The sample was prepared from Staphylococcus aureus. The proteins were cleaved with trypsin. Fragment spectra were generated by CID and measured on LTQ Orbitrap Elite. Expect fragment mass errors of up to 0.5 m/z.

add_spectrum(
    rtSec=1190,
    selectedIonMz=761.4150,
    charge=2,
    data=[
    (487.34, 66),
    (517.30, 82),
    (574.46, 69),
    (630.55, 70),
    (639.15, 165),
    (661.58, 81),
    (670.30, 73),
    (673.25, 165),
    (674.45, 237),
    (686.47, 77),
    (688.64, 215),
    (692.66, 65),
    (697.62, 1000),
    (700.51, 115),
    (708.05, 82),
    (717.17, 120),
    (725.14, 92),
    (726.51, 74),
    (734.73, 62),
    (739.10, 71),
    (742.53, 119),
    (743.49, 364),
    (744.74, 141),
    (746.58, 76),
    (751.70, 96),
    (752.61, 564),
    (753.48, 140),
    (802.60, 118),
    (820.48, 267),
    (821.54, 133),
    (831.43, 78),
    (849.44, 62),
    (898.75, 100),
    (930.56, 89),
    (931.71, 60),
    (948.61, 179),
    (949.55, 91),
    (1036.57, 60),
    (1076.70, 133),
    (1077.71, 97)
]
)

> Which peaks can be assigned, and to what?
487.34 -> y4, 574.46 -> b5, 639.15 -> y11^2, 673.25 -> y6, 674.45 -> y12^2 or a6, 688.64 -> b12^2, 752.61 -> p-H2O^2, 820.48 -> y7, 821.54 -> y7 iso1, 831.43 -> b7-H2O, 849.44 -> b7, 930.56 -> y8-H2O, 948.61 -> y8, 949.55 -> y8 iso1, 1076.70 -> y9, 1077.71 -> y9 iso1

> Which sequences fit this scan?
C[+71.0371]ASIQKFGERALK - 85%

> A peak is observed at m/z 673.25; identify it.
The peak at m/z 673.25 is y6: the last 6 residues (GERALK), charge 1+.

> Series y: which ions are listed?
y4, y6, y7, y8, y9 and y11.

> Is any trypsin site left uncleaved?
It contains 2, located after K6 and R10.

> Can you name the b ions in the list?
b5, b7 and b12.